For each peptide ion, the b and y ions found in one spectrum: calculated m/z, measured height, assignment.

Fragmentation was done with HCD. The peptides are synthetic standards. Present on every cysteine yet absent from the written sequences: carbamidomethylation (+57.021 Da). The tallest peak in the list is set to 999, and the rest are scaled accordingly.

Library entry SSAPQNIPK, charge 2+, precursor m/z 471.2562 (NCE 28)
147.113|30 [y1]
175.071|160 [b2]
244.166|270 [y2]
246.108|30 [b3]
348.706|939 [y6++]
357.250|20 [y3]
384.224|250 [y7++]
471.293|80 [y4]
599.351|90 [y5]
696.404|999 [y6]
698.347|30 [b7]
767.441|240 [y7]
854.473|30 [y8]

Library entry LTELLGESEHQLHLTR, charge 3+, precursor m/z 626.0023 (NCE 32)
175.119|160 [y1]
215.139|390 [b2]
276.167|120 [y2]
344.182|240 [b3]
389.251|120 [y3]
452.759|140 [y7++]
457.266|100 [b4]
517.281|30 [y8++]
526.310|230 [y4]
560.797|190 [y9++]
625.318|130 [y10++]
639.394|190 [y5]
653.829|999 [y11++]
710.371|659 [y12++]
766.913|430 [y13++]
831.434|360 [y14++]
881.958|240 [y15++]
904.511|160 [y7]
1033.554|40 [y8]
1120.586|80 [y9]
1306.650|110 [y11]
1419.734|20 [y12]

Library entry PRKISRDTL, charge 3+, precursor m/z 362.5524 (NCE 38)
127.584|20 [b2++]
132.102|320 [y1]
191.632|140 [b3++]
233.150|80 [y2]
248.174|130 [b4++]
254.161|809 [b2]
291.690|30 [b5++]
369.740|290 [b6++]
382.256|809 [b3]
427.254|689 [b7++]
477.778|60 [b8++]
494.799|50 [y8++]
495.340|50 [b4]
504.278|100 [y4]
582.372|80 [b5]
591.310|999 [y5]
704.394|110 [y6]
832.489|30 [y7]

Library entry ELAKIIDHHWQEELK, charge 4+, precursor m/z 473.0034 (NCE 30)
147.113|999 [y1]
243.134|176 [b2]
260.197|623 [y2]
369.517|153 [y8+++]
389.239|212 [y3]
415.224|141 [b10+++]
416.714|141 [y6++]
485.243|400 [y7++]
518.282|435 [y4]
525.947|165 [y12+++]
549.626|364 [y13+++]
553.773|811 [y8++]
587.321|82 [y14+++]
611.286|928 [y9++]
646.341|223 [y5]
667.828|458 [y10++]
686.362|141 [b11++]
724.370|658 [y11++]
832.420|400 [y6]
969.479|282 [y7]

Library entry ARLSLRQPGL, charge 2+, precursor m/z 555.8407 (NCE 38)
132.102|333 [y1]
189.123|166 [y2]
228.146|278 [b2]
286.176|833 [y3]
349.227|721 [b6++]
413.256|389 [b7++]
428.262|139 [b4]
461.783|83 [b8++]
520.322|83 [y9++]
541.346|278 [b5]
570.336|222 [y5]
683.420|250 [y6]
697.447|333 [b6]
770.452|805 [y7]
883.536|999 [y8]

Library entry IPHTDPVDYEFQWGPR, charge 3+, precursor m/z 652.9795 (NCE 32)
165.100|80 [y3++]
175.119|130 [y1]
211.144|30 [b2]
258.140|10 [y4++]
272.172|250 [y2]
282.642|40 [b5++]
322.169|20 [y5++]
329.193|799 [y3]
331.169|60 [b6++]
348.203|80 [b3]
380.703|20 [b7++]
395.703|40 [y6++]
438.217|130 [b8++]
449.251|30 [b4]
515.273|999 [y4]
519.748|40 [b9++]
564.278|340 [b5]
584.269|30 [b10++]
643.331|589 [y5]
661.330|180 [b6]
760.399|130 [b7]
790.399|939 [y6]
875.426|480 [b8]
919.442|320 [y7]
1038.489|140 [b9]
1082.505|130 [y8]
1167.532|190 [b10]
1197.532|170 [y9]
1296.601|10 [y10]
1314.600|30 [b11]
1442.659|20 [b12]

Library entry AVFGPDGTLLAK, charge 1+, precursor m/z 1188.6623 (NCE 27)
218.150|20 [y2]
331.234|30 [y3]
375.203|10 [b4]
444.318|180 [y4]
545.366|80 [y5]
587.282|30 [b6]
602.387|999 [y6]
644.304|50 [b7]
745.352|220 [b8]
814.467|290 [y8]
858.436|420 [b9]
871.488|529 [y9]
971.520|619 [b10]
1018.557|589 [y10]
1042.557|539 [b11]
1117.625|30 [y11]

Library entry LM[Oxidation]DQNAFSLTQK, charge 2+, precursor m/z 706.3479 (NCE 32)
147.113|285 [y1]
261.127|428 [b2]
275.171|285 [y2]
376.154|285 [b3]
376.219|999 [y3]
489.303|371 [y4]
504.212|114 [b4]
576.335|885 [y5]
618.255|86 [b5]
649.806|29 [y11++]
689.292|114 [b6]
723.404|771 [y6]
794.441|599 [y7]
908.484|599 [y8]
923.393|29 [b8]
1036.542|228 [y9]
1151.569|885 [y10]

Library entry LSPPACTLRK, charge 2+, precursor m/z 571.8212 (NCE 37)
147.113|50 [y1]
201.123|70 [b2]
303.214|10 [y2]
339.192|20 [y5++]
374.710|30 [y6++]
416.298|20 [y3]
423.237|619 [y7++]
471.763|999 [y8++]
515.279|20 [y9++]
517.346|60 [y4]
677.376|160 [y5]
748.413|230 [y6]
845.466|749 [y7]
942.519|190 [y8]
1029.551|20 [y9]

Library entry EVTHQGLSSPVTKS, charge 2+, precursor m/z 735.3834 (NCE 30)
106.050|50 [y1]
234.145|440 [y2]
330.166|70 [b3]
335.193|390 [y3]
467.225|250 [b4]
531.314|350 [y5]
570.804|380 [y11++]
618.346|80 [y6]
621.328|430 [y12++]
652.305|110 [b6]
682.862|110 [b13++]
705.378|330 [y7]
765.389|210 [b7]
852.421|100 [b8]
875.483|999 [y9]
939.453|240 [b9]
1003.542|220 [y10]
1135.574|440 [b11]
1140.601|80 [y11]
1236.622|200 [b12]

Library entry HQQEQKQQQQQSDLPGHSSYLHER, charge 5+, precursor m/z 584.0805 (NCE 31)
175.119|70 [y1]
221.114|40 [y3++]
262.117|20 [b4++]
266.125|120 [b2]
304.162|70 [y2]
326.146|10 [b5++]
343.502|50 [y8+++]
345.837|20 [b8+++]
362.509|20 [y9+++]
388.523|50 [b9+++]
394.183|80 [b3]
394.860|390 [y10+++]
431.209|30 [b10+++]
432.555|80 [y11+++]
441.220|150 [y3]
446.220|50 [y7++]
454.223|60 [b7++]
473.896|20 [b11+++]
502.906|20 [b12+++]
514.749|240 [y8++]
518.252|140 [b8++]
523.226|100 [b4]
541.249|10 [b13+++]
543.260|150 [y9++]
554.305|70 [y4]
582.281|140 [b9++]
591.786|999 [y10++]
646.311|110 [b10++]
648.328|200 [y11++]
651.284|180 [b5]
705.842|80 [y12++]
710.340|30 [b11++]
717.368|60 [y5]
749.358|200 [y13++]
779.379|60 [b6]
788.363|10 [b20+++]
804.400|170 [y6]
811.369|240 [b13++]
813.387|50 [y14++]
867.911|10 [b14++]
891.432|260 [y7]
907.438|20 [b7]
1028.491|20 [y8]
1035.497|10 [b8]
1085.512|60 [y9]
1182.565|100 [y10]